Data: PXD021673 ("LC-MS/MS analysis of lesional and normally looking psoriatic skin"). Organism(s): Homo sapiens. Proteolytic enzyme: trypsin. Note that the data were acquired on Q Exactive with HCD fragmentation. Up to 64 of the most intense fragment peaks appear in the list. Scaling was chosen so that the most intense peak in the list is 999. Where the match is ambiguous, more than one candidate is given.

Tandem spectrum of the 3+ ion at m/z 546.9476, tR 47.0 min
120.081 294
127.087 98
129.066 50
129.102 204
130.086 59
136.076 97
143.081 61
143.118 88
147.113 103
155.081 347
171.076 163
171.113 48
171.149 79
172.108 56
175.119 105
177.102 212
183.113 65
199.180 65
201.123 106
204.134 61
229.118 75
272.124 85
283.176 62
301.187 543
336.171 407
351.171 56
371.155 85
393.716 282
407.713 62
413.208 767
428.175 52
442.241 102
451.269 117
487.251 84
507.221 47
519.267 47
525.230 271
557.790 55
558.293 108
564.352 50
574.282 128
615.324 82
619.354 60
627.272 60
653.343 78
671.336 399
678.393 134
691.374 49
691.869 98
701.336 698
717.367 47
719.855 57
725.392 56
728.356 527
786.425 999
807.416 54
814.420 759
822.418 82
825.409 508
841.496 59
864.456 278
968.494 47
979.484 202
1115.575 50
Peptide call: GERGFPGLPGPSGEPGK
ID confidence: very strong
Next best: none
Modified residues: none | Elemental formula: C72H111N21O23 | Calculated mass: 1637.8162 Da | Error: +2.9 ppm | Matched intensity: 69% | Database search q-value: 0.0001 | Precursor neutral mass: 1637.821 Da
Ions assigned: 120.081 (imm(F)), 127.087 (int PG-CO), 129.102 (y1-H2O), 130.086 (y1-NH3), 143.118 (int GL-CO), 147.113 (y1), 155.081 (int PG), 171.113 (int GL), 204.134 (y2), 283.176 (y3-H2O), 301.187 (y3), 336.171 (y7 2+), 351.171 (b7 2+), 371.155 (int PSGE), 407.713 (b8 2+), 413.208 (y9 2+), 487.251 (y5), 525.230 (int PGPSGE), 574.282 (y6), 671.336 (y7), 701.336 (b7), 728.356 (y8), 786.425 (a8), 814.420 (b8), 825.409 (y9), 968.494 (b10)